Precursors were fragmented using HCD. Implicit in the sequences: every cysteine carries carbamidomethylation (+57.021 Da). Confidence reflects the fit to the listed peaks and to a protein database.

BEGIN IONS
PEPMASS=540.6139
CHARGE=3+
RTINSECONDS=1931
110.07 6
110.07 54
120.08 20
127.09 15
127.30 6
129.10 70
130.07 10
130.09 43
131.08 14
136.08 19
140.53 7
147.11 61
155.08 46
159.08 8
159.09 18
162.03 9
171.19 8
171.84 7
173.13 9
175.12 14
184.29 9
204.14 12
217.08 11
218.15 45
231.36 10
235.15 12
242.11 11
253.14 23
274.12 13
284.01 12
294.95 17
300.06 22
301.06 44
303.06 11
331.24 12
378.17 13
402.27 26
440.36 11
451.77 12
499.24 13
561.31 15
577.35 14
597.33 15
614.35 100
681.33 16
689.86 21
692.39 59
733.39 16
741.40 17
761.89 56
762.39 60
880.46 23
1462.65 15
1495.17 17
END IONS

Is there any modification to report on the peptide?
No modification to report.

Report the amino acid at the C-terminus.
It is lysine (K).

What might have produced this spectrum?
#1 PGSWAQLEHPDALAK - firm

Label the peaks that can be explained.
y1	147.11
y2	218.15
y3	331.24
y4	402.27
y6	614.35
y8	880.46
y10++	561.31
y12++	689.86
y13++	733.39
y14++	761.89
b2	155.08
b3	242.11
b5	499.24
y1-H2O	129.10
y1-NH3	130.09
y6-NH3	597.33
a2	127.09
imm H	110.07
imm W	159.09
y14++ 13C	762.39

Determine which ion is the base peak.
The peak at m/z 614.35 comes from y6, that is, the last 6 residues (PDALAK), charge 1+.

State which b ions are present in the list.
b2, b3 and b5.

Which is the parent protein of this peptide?
Integrin beta-1-binding protein 2 (ITGB1BP2, Q9UKP3), residues 297 to 311.

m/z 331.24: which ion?
m/z 331.24 represents y3, namely the last 3 residues (LAK), charge 1+.